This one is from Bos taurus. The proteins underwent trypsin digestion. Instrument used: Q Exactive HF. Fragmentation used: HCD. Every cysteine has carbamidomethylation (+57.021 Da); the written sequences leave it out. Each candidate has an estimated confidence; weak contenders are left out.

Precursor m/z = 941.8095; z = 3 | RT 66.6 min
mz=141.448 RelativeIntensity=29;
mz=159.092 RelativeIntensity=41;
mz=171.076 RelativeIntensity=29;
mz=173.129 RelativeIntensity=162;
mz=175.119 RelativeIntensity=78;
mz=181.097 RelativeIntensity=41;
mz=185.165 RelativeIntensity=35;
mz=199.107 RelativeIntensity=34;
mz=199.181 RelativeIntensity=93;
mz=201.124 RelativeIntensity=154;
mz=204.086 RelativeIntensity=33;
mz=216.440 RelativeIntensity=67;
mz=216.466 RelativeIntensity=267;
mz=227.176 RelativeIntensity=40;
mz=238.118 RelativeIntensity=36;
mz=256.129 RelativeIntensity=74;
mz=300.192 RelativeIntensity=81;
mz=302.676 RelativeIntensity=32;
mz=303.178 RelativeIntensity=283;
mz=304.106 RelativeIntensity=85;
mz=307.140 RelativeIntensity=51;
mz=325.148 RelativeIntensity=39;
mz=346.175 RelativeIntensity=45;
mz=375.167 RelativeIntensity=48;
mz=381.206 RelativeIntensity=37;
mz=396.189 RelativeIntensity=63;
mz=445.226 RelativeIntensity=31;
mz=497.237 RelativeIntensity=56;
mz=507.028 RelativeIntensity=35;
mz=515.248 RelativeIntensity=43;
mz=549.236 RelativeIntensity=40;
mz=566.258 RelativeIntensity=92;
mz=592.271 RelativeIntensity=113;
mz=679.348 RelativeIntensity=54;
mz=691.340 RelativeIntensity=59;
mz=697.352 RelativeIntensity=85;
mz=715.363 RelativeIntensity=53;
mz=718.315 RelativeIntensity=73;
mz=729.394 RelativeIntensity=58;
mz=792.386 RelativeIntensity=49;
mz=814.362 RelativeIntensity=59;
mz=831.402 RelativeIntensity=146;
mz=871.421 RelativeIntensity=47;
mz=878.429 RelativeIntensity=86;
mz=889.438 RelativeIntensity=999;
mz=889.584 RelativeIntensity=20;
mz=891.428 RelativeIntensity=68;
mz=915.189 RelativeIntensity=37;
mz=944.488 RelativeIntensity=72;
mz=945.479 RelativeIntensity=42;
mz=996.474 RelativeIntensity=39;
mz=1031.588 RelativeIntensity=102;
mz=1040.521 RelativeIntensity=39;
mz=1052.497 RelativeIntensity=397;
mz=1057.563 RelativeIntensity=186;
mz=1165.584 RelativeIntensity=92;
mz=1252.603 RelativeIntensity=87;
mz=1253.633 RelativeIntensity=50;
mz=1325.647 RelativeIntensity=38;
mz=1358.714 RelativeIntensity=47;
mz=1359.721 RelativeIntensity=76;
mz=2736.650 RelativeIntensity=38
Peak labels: 175.119 y1+, 303.178 y2+, 592.271 y5+, 691.340 y6+, 346.175 y6++, 792.386 y7+, 889.438 y8+, 445.226 y8++, 1052.497 y9+, 1165.584 y10+, 1252.603 y11+, 227.176 b2+, 729.394 b6+, 944.488 b8+, 1057.563 b9+, 871.421 y8-H2O+, 199.181 a2+, 173.129 internal-SL-CO, 181.097 internal-PT-H2O, 199.107 internal-PT, 201.124 internal-SL, 238.118 internal-PGT-H2O, 256.129 internal-PGT, 375.167 internal-PYN, 515.248 internal-PGTSAT, 718.315 internal-PYNQSQ
Likeliest peptide: IIPYNQSQLPGTSATSLYPTVSSDQR (confidence 0.99)
Modified residues: none
Molecular formula: C123H195N33O43
Monoisotopic mass: 2822.4087 Da
Mass error: -0.7 ppm
Share of listed intensity explained: 61%
Precursor neutral mass: 2822.407 Da
Order taken from the database: P3-Q6, S7-Q8, P10-T15, S22-D24